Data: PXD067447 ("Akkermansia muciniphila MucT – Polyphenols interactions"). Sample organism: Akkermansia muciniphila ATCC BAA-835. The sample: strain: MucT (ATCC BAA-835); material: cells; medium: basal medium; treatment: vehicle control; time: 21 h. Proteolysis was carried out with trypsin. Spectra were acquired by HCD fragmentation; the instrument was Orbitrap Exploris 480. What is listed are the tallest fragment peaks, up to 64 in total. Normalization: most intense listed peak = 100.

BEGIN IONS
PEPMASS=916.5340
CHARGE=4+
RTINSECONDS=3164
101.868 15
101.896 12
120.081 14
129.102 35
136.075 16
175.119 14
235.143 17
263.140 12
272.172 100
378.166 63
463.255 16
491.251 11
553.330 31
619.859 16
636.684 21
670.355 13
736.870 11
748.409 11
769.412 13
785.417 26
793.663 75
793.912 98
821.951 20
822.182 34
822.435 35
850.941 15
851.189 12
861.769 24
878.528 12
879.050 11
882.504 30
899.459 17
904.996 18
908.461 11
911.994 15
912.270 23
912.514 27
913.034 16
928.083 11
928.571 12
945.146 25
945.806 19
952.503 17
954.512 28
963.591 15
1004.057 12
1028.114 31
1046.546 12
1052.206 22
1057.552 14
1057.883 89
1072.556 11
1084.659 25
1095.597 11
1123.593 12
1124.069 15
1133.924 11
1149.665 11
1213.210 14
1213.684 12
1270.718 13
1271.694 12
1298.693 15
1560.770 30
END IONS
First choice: ITRPSDVLKLDQEIEAVVLSISVKEQKISLGVR 90%
Elemental formula: C162H284N44O51
Calculated monoisotopic mass: 3662.0982 Da
Matched intensity: 27%
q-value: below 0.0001
Protein match: 30S ribosomal protein S1 (Amuc_0247, B2UME1)
Position in protein: 309-341
Species: Akkermansia muciniphila
Neutral mass: 3662.107 Da
Fragment matches:
175.119: y1
553.330: b10-H2O++
619.859: b11++
636.684: b17+++
670.355: b6
748.409: b13++
769.412: b7
878.528: y16++
882.504: b8
904.996: b16++
912.270: precursor-NH3++++
912.514: precursor-NH3++++ 13C
928.083: y17++
954.512: b17++
963.591: y18++
1004.057: b18++
1028.114: y19++
1084.659: y20++
1095.597: b20-NH3++
1213.210: y22++
1270.718: y23++